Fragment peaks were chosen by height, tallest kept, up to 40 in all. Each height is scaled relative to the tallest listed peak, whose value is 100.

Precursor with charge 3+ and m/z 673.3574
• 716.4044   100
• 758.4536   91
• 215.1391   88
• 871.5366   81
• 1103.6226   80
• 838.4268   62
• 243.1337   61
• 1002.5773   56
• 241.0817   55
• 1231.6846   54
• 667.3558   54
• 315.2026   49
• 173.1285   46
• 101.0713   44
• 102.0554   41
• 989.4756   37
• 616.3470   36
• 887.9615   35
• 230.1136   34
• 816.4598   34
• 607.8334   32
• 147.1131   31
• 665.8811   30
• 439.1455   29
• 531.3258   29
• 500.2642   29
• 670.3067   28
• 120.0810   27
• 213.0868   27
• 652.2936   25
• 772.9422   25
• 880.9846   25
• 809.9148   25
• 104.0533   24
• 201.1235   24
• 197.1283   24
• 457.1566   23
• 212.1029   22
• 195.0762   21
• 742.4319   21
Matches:
* QEESITVQTMINILRDK - 99%
Chemical formula: C85H148N24O30S; Calculated monoisotopic mass: 2017.0514 Da; Precursor mass error: -0.5 ppm; Share of listed intensity explained: 72%; Backbone bonds with an ion: 12 of 16; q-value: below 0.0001; Species: Mus musculus; Precursor neutral mass: 2017.050 Da; Order not shown by the fragments: Q1-E2, N12-I13, L14-D16
Identified fragments:
| m/z | ion |
|---|---|
| 101.0713 | a1 |
| 102.0554 | imm. E |
| 104.0533 | imm. M |
| 147.1131 | y1 |
| 173.1285 | internal SI-CO |
| 197.1283 | internal IT-H2O |
| 201.1235 | internal SI |
| 215.1391 | internal IT |
| 230.1136 | a2 |
| 241.0817 | b2-NH3 |
| 457.1566 | b4-NH3 |
| 531.3258 | y4 |
| 607.8334 | y10-NH3(2+) |
| 616.3470 | y10(2+) |
| 665.8811 | y11(2+) |
| 667.3558 | precursor-H2O(3+) |
| 670.3067 | b6-H2O |
| 716.4044 | y12(2+) |
| 758.4536 | y6 |
| 772.9422 | y13(2+) |
| 816.4598 | y14(2+) |
| 871.5366 | y7 |
| 880.9846 | y15(2+) |
| 1002.5773 | y8 |
| 1103.6226 | y9 |
| 1231.6846 | y10 |

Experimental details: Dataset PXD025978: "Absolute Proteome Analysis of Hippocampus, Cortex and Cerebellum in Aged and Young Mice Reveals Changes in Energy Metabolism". The sample originates from Mus musculus. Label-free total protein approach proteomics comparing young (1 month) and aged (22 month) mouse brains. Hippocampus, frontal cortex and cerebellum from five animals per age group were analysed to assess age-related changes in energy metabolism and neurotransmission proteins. Sample details: strain: C57BL/10J; extract: SDS lysate, MED FASP LysC and trypsin digest. The sample was digested using trypsin. Mass spectrometer: Q Exactive HF. Fragmentation method: HCD.